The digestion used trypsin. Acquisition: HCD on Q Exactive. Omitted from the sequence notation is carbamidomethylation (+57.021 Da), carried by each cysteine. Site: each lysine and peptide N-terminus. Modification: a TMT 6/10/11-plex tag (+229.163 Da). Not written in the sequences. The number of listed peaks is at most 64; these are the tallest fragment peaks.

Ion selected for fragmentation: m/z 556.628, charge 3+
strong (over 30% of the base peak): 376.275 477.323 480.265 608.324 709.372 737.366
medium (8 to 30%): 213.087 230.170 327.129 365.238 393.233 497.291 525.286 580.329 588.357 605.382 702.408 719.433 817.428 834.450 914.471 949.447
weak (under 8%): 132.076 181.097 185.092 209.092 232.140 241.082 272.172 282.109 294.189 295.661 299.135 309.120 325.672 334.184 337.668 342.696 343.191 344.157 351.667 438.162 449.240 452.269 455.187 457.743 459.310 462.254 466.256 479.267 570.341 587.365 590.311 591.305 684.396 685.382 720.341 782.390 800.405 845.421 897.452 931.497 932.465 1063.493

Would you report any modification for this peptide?
None to report.

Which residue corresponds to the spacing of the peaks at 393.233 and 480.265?
Subtraction gives 87.032, which matches the residue mass of serine (S) (87.032).

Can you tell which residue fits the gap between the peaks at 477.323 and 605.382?
The match is glutamine (Q): gap 128.059, residue mass 128.059.

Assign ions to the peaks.
737.37 b4 | 477.32 y2 | 376.28 y1 | 608.32 b3 | 709.37 a4 | 480.27 b2 | 230.17 intact tag | 393.23 b1 | 213.09 int(PD) | 949.45 b6 | 605.38 y3 | 580.33 a3 | 588.36 y3-NH3 | 327.13 int(PDN) | 834.45 y5 | 817.43 y5-NH3 | 914.47 y6-NH3 | 365.24 a1 | 185.09 int(PD-CO) | 462.25 b2-H2O | 590.31 b3-H2O | 457.74 y6-NH3^2 | 931.50 y6 | 587.37 y3-H2O | 466.26 y6^2 | 294.19 y3-H2O^2 | 1063.49 b7 | 720.34 b4-NH3 | 344.16 int(NQT) | 455.19 int(PDNQ) | 459.31 y2-H2O | 452.27 a2

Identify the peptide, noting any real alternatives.
YSQEPDNQTK (0.99)

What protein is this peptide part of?
Large ribosomal subunit protein uL22y (RPL17B, P51413), residues 4 to 13; it is shared, with other genes numbering 1.

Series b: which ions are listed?
b1, b2, b3, b4, b6 and b7.

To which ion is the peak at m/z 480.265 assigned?
That peak, m/z 480.265, is b2: the first 2 residues (YS), charge 1+.

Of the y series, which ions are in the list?
y1, y2, y3, y5 and y6.